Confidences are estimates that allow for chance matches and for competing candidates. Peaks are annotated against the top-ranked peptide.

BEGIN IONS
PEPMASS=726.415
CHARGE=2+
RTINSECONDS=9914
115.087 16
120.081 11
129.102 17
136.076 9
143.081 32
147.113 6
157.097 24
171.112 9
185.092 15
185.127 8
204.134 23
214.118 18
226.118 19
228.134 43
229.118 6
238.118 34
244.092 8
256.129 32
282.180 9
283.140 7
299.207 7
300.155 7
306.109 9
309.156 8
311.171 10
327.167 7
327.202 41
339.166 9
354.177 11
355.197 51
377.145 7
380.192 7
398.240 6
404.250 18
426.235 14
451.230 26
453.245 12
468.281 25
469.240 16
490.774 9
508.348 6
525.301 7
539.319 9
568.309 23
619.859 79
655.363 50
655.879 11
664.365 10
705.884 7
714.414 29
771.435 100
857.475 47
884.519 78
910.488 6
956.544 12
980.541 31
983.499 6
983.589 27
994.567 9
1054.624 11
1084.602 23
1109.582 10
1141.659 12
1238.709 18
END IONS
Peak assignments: 147.113: y1, 204.134: y2, 404.250: y4, 714.414: y7, 771.435: y8, 884.519: y9, 983.589: y10, 1054.624: y11, 1141.659: y12, 1238.709: y13, 619.859: y13²⁺, 143.081: b1, 214.118: b2, 311.171: b3, 469.240: b5, 568.309: b6, 129.102: y1-H2O, 299.207: y3-H2O, 380.192: b4-H2O, 451.230: b5-H2O, 115.087: a1, 157.097: internal PS-CO, 171.112: internal AV, 185.092: internal PS, 238.118: internal APS-H2O, 256.129: internal APS, 327.167: internal APSA, 355.197: internal PSAV, 468.281: internal PSAVL, 525.301: internal PSAVLG
Likeliest peptide: [+43.0058]-VAPSAVLGPNVSIGK [99%]
Calculated mass: 1450.8144 Da | Explained intensity: 61% | Backbone bonds with an ion: 11 of 14 | Residues whose order the peaks leave open: P9-V11, S12-I13

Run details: Sample organism: Homo sapiens. Recorded for this sample: material: cells; strain: 143B.TK- and its rho0 derivative (mixed); method: SILAC labelling, Q Exactive; silac mix: rho0 cells versus parental 143B.TK- cells. The protease here was trypsin. The spectra were recorded with HCD fragmentation.